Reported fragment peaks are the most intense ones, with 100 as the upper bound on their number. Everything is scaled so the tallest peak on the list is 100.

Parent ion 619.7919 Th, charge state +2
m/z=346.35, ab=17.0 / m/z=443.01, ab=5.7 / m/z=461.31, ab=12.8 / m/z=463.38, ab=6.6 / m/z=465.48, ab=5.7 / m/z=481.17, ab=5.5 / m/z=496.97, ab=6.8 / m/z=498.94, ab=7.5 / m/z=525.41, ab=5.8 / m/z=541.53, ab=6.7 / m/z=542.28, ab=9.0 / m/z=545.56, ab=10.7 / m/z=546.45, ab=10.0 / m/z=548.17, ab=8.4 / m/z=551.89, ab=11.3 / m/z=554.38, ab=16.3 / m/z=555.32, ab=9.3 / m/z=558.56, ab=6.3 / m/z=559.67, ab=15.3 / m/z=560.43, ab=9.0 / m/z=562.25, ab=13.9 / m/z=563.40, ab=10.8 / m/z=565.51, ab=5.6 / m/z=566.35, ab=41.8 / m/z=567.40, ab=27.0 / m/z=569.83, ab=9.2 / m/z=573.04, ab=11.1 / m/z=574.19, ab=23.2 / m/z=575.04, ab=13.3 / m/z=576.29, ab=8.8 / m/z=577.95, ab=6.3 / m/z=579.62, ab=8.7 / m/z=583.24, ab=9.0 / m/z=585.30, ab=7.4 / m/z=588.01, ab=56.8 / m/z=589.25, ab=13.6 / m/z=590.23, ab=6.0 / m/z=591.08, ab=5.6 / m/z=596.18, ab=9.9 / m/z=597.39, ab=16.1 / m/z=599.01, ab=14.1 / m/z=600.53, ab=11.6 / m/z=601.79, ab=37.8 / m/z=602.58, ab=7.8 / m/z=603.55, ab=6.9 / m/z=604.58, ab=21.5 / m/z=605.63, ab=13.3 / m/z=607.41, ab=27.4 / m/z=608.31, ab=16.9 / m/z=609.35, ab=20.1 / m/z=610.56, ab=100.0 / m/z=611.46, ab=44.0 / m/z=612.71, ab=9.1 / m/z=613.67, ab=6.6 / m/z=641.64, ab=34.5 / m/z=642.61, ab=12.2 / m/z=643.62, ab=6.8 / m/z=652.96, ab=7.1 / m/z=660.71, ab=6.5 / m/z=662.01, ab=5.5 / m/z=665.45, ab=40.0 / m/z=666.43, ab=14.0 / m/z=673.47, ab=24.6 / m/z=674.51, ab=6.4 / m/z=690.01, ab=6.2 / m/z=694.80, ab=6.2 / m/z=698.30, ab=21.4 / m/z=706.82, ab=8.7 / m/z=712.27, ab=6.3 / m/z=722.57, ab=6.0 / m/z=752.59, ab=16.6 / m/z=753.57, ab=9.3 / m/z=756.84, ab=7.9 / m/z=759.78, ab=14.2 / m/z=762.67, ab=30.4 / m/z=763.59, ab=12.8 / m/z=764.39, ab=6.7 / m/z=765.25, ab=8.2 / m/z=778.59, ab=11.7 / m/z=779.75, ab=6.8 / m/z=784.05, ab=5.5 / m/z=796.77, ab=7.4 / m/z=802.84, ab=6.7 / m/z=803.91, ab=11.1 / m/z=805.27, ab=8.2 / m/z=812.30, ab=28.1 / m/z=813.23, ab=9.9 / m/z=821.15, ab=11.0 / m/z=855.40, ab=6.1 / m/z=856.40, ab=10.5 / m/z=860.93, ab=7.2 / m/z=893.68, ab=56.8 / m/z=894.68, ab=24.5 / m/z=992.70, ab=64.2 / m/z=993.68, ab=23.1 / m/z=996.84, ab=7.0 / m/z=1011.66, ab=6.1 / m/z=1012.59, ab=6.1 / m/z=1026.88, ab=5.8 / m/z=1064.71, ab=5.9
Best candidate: M[Oxidation]VVDLVDM[Oxidation]ER (prob. 0.99)
PTMs: oxidation on M1 and oxidation on M8
Explained intensity: 31%
Backbone bonds with an ion: 6 of 9
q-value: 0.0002
Precursor neutral mass: 1237.569 Da
Residues the ladder does not order: M1-V2, D7-E9
Peak assignments:
b3	346.35
b4	461.31
y8²⁺	496.97
y4	566.35
parent-H2O²⁺	610.56
y5	665.45
y5 iso1	666.43
b6	673.47
b6 iso1	674.51
y6	778.59
y6 iso1	779.75
y7	893.68
y7 iso1	894.68
y8	992.70
y8 iso1	993.68
b9	1064.71

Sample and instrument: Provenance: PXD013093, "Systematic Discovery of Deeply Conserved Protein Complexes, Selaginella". Taxonomy: Selaginella moellendorffii. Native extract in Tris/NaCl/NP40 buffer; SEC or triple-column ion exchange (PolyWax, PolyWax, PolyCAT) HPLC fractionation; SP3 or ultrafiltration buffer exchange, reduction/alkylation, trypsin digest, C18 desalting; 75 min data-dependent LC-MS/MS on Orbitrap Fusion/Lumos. Proteins were cut into peptides with trypsin. The instrument in this experiment was Orbitrap Fusion Lumos. Fragment tolerance: 0.5 m/z.